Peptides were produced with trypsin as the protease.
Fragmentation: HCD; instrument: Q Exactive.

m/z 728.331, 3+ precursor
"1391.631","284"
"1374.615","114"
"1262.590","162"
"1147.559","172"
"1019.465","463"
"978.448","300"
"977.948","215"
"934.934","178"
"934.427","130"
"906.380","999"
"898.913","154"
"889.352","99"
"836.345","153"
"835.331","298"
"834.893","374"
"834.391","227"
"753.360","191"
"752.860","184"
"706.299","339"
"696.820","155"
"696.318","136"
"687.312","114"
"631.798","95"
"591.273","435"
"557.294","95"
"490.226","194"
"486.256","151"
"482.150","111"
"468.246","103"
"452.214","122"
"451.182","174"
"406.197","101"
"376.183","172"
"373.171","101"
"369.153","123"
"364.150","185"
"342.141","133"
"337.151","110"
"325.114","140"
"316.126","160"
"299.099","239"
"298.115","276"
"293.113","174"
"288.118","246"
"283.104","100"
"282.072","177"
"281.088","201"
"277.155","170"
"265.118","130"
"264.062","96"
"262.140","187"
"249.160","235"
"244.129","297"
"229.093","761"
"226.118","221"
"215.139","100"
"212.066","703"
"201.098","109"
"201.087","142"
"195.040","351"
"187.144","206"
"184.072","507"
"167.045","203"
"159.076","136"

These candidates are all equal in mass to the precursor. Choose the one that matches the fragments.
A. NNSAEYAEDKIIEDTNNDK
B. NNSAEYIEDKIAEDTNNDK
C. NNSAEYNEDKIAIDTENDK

Pick B, NNSAEYIEDKIAEDTNNDK. The counts of b and y ions that match are 13 for A, 19 for B and 9 for C.

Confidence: almost certain
Explained peaks: 262.140 y_2, 376.183 y_3, 490.226 y_4, 591.273 y_5, 706.299 y_6, 906.380 y_8, 1019.465 y_9, 1147.559 y_10, 1262.590 y_11, 631.798 y_11 2+, 1391.631 y_12, 696.318 y_12 2+, 752.860 y_13 2+, 834.391 y_14 2+, 898.913 y_15 2+, 934.427 y_16 2+, 977.948 y_17 2+, 229.093 b_2, 316.126 b_3, 244.129 y_2-H2O, 889.352 y_8-NH3, 687.312 y_12-H2O 2+, 212.066 b_2-NH3, 298.115 b_3-H2O, 299.099 b_3-NH3, 369.153 b_4-H2O, 201.098 a_2, 159.076 SA internal, 201.087 AE internal, 249.160 YI-CO internal, 265.118 EY-CO internal, 277.155 YI internal, 288.118 SAE internal, 293.113 EY internal, 364.150 AEY internal, 373.171 EDK internal, 406.197 EYI internal, 451.182 SAEY internal, 486.256 IEDK internal, 696.820 y_12 2+ isotope, 753.360 y_13 2+ isotope, 834.893 y_14 2+ isotope, 934.934 y_16 2+ isotope, 978.448 y_17 2+ isotope